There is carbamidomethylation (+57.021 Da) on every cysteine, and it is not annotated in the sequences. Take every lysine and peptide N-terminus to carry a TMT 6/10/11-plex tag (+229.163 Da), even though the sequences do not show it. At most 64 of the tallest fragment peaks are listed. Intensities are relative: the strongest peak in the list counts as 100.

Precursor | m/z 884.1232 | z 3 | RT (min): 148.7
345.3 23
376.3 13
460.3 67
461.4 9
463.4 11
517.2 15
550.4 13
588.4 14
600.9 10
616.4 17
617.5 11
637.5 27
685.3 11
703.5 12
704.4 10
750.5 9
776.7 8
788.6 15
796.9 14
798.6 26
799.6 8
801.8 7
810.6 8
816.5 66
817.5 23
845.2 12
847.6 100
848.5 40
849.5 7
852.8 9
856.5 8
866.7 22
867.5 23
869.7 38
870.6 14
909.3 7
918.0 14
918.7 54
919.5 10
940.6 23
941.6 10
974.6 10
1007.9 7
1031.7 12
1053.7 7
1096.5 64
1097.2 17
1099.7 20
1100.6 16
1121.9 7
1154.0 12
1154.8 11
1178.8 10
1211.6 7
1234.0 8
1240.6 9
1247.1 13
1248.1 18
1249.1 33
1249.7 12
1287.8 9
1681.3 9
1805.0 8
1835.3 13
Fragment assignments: nothing assigned
Proposed peptides: none found
Observed mass: 2649.348 Da

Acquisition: The specimen is from Mus musculus. Experimental condition: strain: Diversity Outbred; material: heart; mixed in run: 10 mice of ages 6, 12 and 18 months, both sexes. Proteolysis was carried out with trypsin. These are CID spectra acquired on Orbitrap Fusion. Fragment tolerance: 0.5 m/z.